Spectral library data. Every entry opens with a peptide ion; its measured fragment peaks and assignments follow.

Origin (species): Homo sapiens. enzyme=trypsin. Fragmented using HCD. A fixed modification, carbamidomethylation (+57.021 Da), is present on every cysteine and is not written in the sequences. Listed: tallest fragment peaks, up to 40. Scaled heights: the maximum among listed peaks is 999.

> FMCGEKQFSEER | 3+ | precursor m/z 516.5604
101.072 123 imm Q
102.056 155 imm E
103.055 58
104.053 99 imm M
110.072 100
112.087 55 imm R-NH3
115.087 64
120.081 999 imm F
129.103 832
130.087 100
133.043 135 imm C(cam)
136.076 224
147.113 137
158.097 54
159.113 71
175.119 309 y1
203.118 774
218.060 55 internal-CG
226.155 112
240.135 84
244.166 63
251.122 626 a2
274.187 130
279.116 103 b2
304.162 217 y2
347.102 123 internal-CGE
433.205 82 y3
462.232 99 y7++
473.285 55
507.745 61
520.237 234 y4
555.265 160 y9++
614.314 58
626.275 78 y10-H2O++
626.769 232 y10-NH3++
635.281 762 y10++
667.305 317 y5
700.800 196 y11++
795.365 183 y6
923.458 83 y7
How sure: 99%

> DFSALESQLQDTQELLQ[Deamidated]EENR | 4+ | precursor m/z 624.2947
173.128 76
175.119 76 y1
187.054 131
187.144 319
197.128 71
215.049 132
215.139 166 internal-LE-CO
216.098 91 internal-SQ
235.108 999 a2
239.095 69
241.081 271 internal-Q[Deamidated]E-H2O
243.133 146 internal-LE
258.142 74
259.092 72 internal-Q[Deamidated]E
263.102 272 b2
289.162 288 y2
302.110 83
332.124 109 b3-H2O
350.135 114 b3
389.213 93
403.161 110 b4-H2O
418.204 128 y3
423.742 101
423.793 772
458.225 106 internal-LESQ
499.159 97
499.234 88
547.244 478 y4
589.330 315
614.326 852
615.322 103
658.273 162 y5-H2O
663.300 106 b6
676.288 891 y5
700.377 92
789.377 454 y6
839.097 89
902.447 109 y7
1031.493 164 y8
2494.375 103
How sure: 99%

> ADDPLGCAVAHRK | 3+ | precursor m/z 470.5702
101.071 83
110.072 309 imm H
117.103 92
120.081 214
129.066 175
129.103 218 y1-H2O
136.076 106
141.066 274
159.077 270 a2
175.119 147
183.149 74
187.071 318 b2
210.390 81
210.403 226
212.103 131
228.134 134
239.114 114
240.098 300
302.098 147 b3
357.177 103
370.206 165 y10+++
409.231 154
421.248 79
449.737 283 y8++
454.205 84
506.281 221 y9++
511.311 116 y4
519.311 73
554.806 999 y10++
583.831 183
610.376 86 y5
612.320 339 y11++
639.346 218
647.858 113
669.833 170 y12++
681.415 89 y6
700.433 92
898.467 151 y8
938.536 73
939.519 83
How sure: 99%

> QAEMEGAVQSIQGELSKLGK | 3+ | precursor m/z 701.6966
101.071 305 a1
102.055 215 imm E
120.081 227
129.102 718 y1-H2O
155.082 253
172.108 254 a2
183.076 365 b2-NH3
187.144 706
200.103 325 b2
204.134 662 y2
215.139 787
258.108 212 internal-EGA
312.119 718 b3-NH3
317.219 231 y3
371.192 327
484.277 352
498.218 236
644.867 215
645.429 313 y6
695.693 890 prec-H2O+++
699.277 583 b7-H2O
729.920 244
757.928 741 y15++
758.432 999 y15++ isotope
763.376 310
791.026 221
813.444 218 y16-H2O++
813.903 340
822.451 610 y16++
831.488 675 y8
863.434 219
863.940 281
887.972 276 y17++
920.949 604
942.527 564 y9-NH3
959.551 911 y9
977.495 226
977.998 317
1088.590 539
1159.661 577 y11
How sure: 99%